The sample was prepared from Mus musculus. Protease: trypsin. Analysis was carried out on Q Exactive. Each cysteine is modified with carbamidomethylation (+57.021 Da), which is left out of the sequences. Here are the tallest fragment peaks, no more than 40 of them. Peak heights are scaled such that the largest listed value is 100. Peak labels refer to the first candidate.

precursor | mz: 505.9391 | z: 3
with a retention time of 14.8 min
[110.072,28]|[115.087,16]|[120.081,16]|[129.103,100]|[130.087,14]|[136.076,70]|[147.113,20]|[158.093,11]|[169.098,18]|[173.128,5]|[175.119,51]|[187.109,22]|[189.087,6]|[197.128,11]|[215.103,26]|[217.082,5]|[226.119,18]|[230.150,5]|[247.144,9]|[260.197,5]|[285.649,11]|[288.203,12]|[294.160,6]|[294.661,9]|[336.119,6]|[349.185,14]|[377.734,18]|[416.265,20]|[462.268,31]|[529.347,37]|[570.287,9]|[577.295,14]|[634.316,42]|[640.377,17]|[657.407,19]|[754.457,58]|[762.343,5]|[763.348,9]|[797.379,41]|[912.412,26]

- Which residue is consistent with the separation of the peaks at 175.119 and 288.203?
  Spacing 113.084 -> leucine or isoleucine (L/I), residue mass 113.084.

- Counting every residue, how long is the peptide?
  Number of residues: 13.

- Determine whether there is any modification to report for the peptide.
  Yep: oxidation on M6.

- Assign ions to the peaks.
  y1 +R = 175.119 | y2 +I = 288.203 | y3 +Q = 416.265 | y4 +L = 529.347 | y5 +Q = 657.407 | y6 +P = 754.457 | y6^2+ = 377.734 | b2 +TK = 230.150 | b7 = 762.343 | y1-NH3 = 158.093 | y5-NH3 = 640.377 | b6-CH4SO = 570.287

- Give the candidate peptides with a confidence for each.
  TKEAGM(+15.99)QPQLQIR [confident]

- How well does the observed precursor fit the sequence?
  Calc. m/z 505.9364, error +5.2 ppm.

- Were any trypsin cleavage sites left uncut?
  It contains 1, located after K2.